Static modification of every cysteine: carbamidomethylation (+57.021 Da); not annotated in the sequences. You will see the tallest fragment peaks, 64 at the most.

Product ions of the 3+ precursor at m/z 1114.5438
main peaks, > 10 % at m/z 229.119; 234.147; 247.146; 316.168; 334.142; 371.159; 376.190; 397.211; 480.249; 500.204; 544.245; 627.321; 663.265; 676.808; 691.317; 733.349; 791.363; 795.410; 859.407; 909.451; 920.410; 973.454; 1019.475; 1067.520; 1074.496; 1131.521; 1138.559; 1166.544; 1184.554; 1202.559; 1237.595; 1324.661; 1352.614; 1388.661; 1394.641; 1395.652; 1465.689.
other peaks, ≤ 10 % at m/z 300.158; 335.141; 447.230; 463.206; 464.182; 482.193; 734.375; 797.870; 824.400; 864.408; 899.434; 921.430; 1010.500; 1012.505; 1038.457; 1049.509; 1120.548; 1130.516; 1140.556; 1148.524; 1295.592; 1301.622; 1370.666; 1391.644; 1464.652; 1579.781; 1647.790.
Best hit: FVEPGSEEYKEVFADLLSVAGTNPAFM[Oxidation]YSK
Reliability: high
Alternative assignments: n/a
Chemical formula: C153H225N33O49S; Calculated monoisotopic mass: 3340.5850 Da; Matched intensity: 78%; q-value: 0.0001; Neutral mass: 3340.610 Da
Fragment assignments:
229.12 internal VE
234.15 y2+
247.15 b2+
300.16 internal ADL
316.17 internal PAF
334.14 internal FAD
371.16 internal EPGS
376.19 b3+
397.21 y3+
447.23 internal EVFA
463.21 internal PAFM[Oxidation]
480.25 y4-CH4SO+
500.20 internal PGSEE
544.25 y4+
627.32 y5-CH4SO+
663.27 internal PGSEEY
691.32 y5+
795.41 y7-CH4SO+
797.87 b14-H2O++
859.41 y7+
864.41 b15++
909.45 y8-CH4SO+
973.45 y8+
1010.50 y9-CH4SO+
1038.46 b9+
1067.52 y10-CH4SO+
1074.50 y9+
1131.52 y10+
1138.56 y11-CH4SO+
1148.52 b10-H2O+
1166.54 b10+
1184.55 y11-H2O+
1202.56 y11+
1295.59 b11+
1301.62 y12+
1324.66 y13-CH4SO+
1370.67 y13-H2O+
1388.66 y13+
1394.64 b12+
1395.65 b12+ iso1

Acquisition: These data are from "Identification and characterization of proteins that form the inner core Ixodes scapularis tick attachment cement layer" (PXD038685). Species in the dataset: Ixodes scapularis and Oryctolagus cuniculus. The study identifies proteins forming the inner core layer of Ixodes scapularis attachment cement, aiming to find targets whose disruption would prevent tick feeding. Cement was isolated by laser-capture microdissection from cryosections of rabbit skin biopsies at sites where adult female ticks had been attached for 6 h or 24 h, and proteins were identified by LC-MS/MS, with unfed tick mouthparts used for comparison. The proteins had been digested by trypsin. The peptides were measured on Q Exactive HF.